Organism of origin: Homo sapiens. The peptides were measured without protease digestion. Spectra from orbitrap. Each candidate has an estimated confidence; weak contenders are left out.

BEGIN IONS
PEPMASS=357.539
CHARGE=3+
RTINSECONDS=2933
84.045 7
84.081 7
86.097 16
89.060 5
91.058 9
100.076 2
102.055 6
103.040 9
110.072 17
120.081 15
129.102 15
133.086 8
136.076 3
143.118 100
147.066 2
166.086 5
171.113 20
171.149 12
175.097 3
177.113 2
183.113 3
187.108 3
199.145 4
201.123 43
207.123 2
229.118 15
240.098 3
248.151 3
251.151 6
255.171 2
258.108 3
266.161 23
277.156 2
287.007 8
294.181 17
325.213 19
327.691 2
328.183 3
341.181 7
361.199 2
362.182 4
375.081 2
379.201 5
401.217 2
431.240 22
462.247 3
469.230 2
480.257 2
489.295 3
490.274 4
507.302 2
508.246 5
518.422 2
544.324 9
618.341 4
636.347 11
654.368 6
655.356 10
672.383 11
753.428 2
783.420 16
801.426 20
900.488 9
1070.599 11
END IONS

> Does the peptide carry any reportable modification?
The answer is no.

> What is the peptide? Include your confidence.
AVVEQIHKF
Estimated probability: 99%

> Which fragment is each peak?
84.045 Imm-E-H2O | 84.081 Imm-K-NH3 | 86.097 Imm-L/I | 102.055 Imm-E | 110.072 Imm-H | 120.081 Imm-F | 143.118 a2 | 166.086 y1 | 171.113 b2 | 171.149 VV-CO internal | 199.145 VV internal | 201.123 VE-CO internal | 229.118 VE internal | 240.098 EQ-H2O internal | 251.151 IH internal | 258.108 EQ internal | 266.161 HK internal | 277.156 y2-NH3 | 294.181 y2 | 328.183 y5-NH3²⁺ | 401.217 y6²⁺ | 431.240 y3 | 507.302 QIHK internal | 544.324 y4 | 655.356 y5-NH3 | 672.383 y5 | 783.420 y6-H2O | 801.426 y6 | 900.488 y7 | 1070.599 p

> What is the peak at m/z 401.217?
The peak at m/z 401.217 is y6²⁺: the last 6 residues (EQIHKF), charge 2+.

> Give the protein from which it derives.
Phosphatidylinositol 3-kinase catalytic subunit type 3 (PIK3C3, Q8NEB9), residues 873 to 881.

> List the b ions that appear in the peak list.
b2.

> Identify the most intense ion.
m/z 143.118 is labelled a2, which refers to the first 2 residues (AV), charge 1+, minus CO.